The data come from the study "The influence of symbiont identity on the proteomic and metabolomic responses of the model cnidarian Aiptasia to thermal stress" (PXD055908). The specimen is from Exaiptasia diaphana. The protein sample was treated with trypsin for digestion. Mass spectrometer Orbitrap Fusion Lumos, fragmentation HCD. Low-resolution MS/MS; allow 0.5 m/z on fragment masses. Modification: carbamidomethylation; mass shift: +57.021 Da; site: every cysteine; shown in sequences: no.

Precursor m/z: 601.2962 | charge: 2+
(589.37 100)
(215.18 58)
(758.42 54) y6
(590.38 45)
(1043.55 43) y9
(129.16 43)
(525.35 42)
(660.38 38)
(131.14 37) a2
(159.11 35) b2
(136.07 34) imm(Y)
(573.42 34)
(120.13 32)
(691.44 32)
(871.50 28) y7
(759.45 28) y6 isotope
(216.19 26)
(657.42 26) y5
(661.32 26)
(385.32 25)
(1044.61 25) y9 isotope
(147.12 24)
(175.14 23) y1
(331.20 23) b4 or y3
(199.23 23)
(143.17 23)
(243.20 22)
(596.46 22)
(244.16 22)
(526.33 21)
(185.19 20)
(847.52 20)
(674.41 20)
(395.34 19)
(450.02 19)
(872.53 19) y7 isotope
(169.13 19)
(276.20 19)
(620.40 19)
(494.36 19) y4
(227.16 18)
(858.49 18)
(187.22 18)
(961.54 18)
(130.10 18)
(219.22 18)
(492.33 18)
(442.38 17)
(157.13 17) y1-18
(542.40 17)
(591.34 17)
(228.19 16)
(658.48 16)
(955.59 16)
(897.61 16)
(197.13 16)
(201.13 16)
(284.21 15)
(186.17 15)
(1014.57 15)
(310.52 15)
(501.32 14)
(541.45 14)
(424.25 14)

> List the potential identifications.
SAGDLTYYGVR
Confidence: almost certain

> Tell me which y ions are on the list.
y1, y4, y5, y6, y7 and y9.

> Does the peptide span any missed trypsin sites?
None.